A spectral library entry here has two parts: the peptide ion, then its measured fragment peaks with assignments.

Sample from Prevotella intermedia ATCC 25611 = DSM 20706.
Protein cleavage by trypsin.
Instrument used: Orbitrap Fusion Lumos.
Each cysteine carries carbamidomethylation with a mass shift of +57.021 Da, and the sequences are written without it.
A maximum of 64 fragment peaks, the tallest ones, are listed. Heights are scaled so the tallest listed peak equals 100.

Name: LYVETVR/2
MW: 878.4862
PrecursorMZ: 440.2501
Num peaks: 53
78.84 2
84.08 7
86.10 59 imm. L/I
99.84 2
110.07 6
113.40 3
115.89 2
120.08 9
129.10 9
130.09 3
134.74 2
136.08 90 imm. Y
143.12 4
144.66 2
146.10 2
147.11 4
147.42 2
150.53 3
158.09 3 y1-NH3
158.47 3
159.28 2
164.10 2
171.11 3
173.13 4 int(TV-CO)
175.12 18 y1
178.24 3
197.13 3
201.12 8 int(TV)
206.93 2
229.12 3 int(VE)
235.14 7 int(YV-CO)
238.12 2
249.16 62 a2
257.16 5 y2-NH3
263.14 3 int(YV)
274.19 6 y2
277.15 16 b2
312.12 2
312.16 5 int(VET-H2O)
330.17 3 int(VET)
353.14 5
358.21 5 b3-H2O
375.23 19 y3
431.22 3
486.27 7 y4-H2O
504.28 36 y4
516.29 3
603.35 100 y5
640.36 3
695.35 3
721.44 3
766.41 42 y6
812.82 3
Match confidence: confident, 99%

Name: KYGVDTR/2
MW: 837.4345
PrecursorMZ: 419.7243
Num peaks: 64
74.06 3 imm. T
82.40 2
84.08 88 imm. K-NH3
86.10 76
101.11 10 a1
102.09 4
110.07 22
112.09 4 imm. R-NH3
113.49 3
115.09 3
118.91 3
128.85 3
129.10 5
129.10 81
130.94 3
135.38 2
136.08 17 imm. Y
147.11 4
156.08 4
157.10 3
158.09 5 y1-NH3
172.44 3
175.12 16 y1
186.12 4
198.12 3
199.18 29
209.10 4
215.14 5
227.17 7
232.14 6
237.12 6 y4-NH3²⁺
243.13 4
247.14 11
259.14 7 y2-NH3
266.16 6
274.16 7 b2-H2O
275.14 5 b2-NH3
276.17 100 y2
284.17 13
355.21 4
363.69 4
391.19 5 y3
395.72 3
430.34 3
435.19 3 int(YGVD)
439.19 4
449.18 4
466.74 3
467.19 8
484.25 6
509.38 3
525.69 3
525.93 4
547.28 49 y5
552.28 4
563.28 3 b5
574.35 4
580.27 5
584.35 4
595.28 7
613.29 24
710.35 57 y6
720.33 4
726.38 21
Match confidence: confident, 99%